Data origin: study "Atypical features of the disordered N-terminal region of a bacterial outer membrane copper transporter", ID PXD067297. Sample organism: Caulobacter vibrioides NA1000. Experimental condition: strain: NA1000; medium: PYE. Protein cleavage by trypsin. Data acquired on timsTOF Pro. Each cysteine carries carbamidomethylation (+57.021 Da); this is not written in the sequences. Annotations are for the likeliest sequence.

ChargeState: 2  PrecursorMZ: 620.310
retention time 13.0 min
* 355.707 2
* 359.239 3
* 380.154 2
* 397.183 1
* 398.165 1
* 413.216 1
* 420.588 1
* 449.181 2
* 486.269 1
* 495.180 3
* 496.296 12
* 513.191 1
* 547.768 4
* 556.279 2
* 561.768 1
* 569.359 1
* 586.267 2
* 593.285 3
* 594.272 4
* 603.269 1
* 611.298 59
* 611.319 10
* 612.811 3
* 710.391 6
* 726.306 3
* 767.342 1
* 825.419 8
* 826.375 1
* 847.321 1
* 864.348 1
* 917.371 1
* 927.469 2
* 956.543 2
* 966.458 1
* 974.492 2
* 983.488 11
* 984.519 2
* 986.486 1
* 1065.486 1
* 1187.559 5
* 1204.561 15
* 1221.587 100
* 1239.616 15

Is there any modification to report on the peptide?
No reportable modification.

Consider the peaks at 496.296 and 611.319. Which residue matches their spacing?
The spacing comes out at 115.023. That corresponds to aspartate (D), residue mass 115.027.

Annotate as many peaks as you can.
355.707 (y6²⁺) | 359.239 (y3) | 397.183 (b4-H2O) | 398.165 (b4-NH3) | 413.216 (y7²⁺) | 496.296 (y4) | 513.191 (b5-NH3) | 547.768 (y10-NH3²⁺) | 556.279 (y10²⁺) | 611.298 (precursor-H2O²⁺) | 611.319 (y5) | 710.391 (y6) | 726.306 (b7-H2O) | 825.419 (y7) | 864.348 (b8-NH3) | 966.458 (y9-NH3) | 983.488 (y9) | 1065.486 (b10)

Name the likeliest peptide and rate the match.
{"QQGTDVDHAIR": "99%"}